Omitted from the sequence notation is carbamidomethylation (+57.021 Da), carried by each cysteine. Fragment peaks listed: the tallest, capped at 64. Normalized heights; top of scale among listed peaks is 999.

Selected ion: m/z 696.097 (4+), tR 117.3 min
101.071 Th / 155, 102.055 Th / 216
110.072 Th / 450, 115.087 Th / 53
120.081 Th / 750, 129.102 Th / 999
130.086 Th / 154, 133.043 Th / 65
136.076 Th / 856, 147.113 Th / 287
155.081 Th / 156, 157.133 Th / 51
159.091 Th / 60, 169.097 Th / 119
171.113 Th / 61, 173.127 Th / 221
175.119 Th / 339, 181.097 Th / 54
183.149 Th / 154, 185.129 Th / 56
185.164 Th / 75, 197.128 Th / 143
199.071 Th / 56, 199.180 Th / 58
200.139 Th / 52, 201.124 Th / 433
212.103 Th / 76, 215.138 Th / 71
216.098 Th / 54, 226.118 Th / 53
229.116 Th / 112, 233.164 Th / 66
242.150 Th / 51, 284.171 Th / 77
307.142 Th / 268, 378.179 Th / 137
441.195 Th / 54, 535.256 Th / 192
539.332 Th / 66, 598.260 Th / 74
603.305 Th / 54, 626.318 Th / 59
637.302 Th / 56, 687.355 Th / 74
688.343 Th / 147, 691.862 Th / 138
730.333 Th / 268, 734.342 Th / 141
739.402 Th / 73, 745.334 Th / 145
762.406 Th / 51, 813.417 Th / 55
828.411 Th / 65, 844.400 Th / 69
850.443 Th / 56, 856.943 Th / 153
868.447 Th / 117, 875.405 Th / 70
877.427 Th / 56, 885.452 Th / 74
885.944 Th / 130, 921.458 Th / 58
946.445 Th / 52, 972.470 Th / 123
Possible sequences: {"SGAKEEAGPGGAGGGGSRVELLVFGYACK": "very likely"}
Chemical formula: C119H189N35O40S; Monoisotopic mass: 2780.3552 Da; Intensity explained: 51%; Backbone bonds with an ion: 10 of 28; Measured neutral mass: 2780.359 Da
Fragment matches:
ion	m/z
E immonium	102.055
F immonium	120.081
y1-H2O	129.102
y1-NH3	130.086
C(cam) immonium	133.043
Y immonium	136.076
y1	147.113
GPG internal	212.103
b3	216.098
AGP internal	226.118
y2	307.142
y3	378.179
b13++	535.256
y5	598.260
b8	730.333
y6	745.334
y13-H2O++	762.406
y7	844.400
y16++	856.943
y17++	885.452

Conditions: The sample is from Homo sapiens. Recorded for this sample: material: primary fibroblasts; treatment: untreated control; extract: nuclear protein fraction; method: LC-MS/MS Q Exactive, data-dependent, label-free. Digestion was done with trypsin. The fragments were produced by HCD.